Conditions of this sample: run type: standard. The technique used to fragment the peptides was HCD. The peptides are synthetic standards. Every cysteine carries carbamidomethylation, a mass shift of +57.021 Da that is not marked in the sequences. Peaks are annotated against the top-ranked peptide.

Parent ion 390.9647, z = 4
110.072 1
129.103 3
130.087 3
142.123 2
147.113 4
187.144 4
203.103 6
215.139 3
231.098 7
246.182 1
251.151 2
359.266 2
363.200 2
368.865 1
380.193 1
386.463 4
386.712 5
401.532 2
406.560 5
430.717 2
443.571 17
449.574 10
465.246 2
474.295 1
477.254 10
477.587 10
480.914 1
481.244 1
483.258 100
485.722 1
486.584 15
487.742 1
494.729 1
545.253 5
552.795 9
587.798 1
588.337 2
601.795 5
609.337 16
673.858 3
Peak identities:
  147.113 y1 +K
  246.182 y2 +V
  359.266 y3 +L
  474.295 y4 +D
  588.337 y5 +N
  363.200 y6^2+ +H
  552.795 y9^2+ +HLE
  368.865 y9^3+
  609.337 y10^2+ +L
  406.560 y10^3+
  673.858 y11^2+ +E
  449.574 y11^3+
  483.258 y12^3+ +T
  215.139 b2 +LT
  601.795 b10^2+
  401.532 b10^3+
  129.103 y1-18
  130.087 y1-17
  187.144 a2
  386.463 parent-18^4+
  386.712 parent-17^4+
  203.103 TE-28 internal
  231.098 TE internal
  251.151 LH internal
  380.193 ELH internal
  481.244 TELH internal
  110.072 imm. H
Peptide candidates: {"LTELHLEHNDLVK": "99%"}
Mods: none
Calculated monoisotopic mass: 1559.8308 Da
Mass error: -0.7 ppm
Intensity explained: 75%
Backbone bonds with an ion: 10 of 12
Precursor neutral mass: 1559.830 Da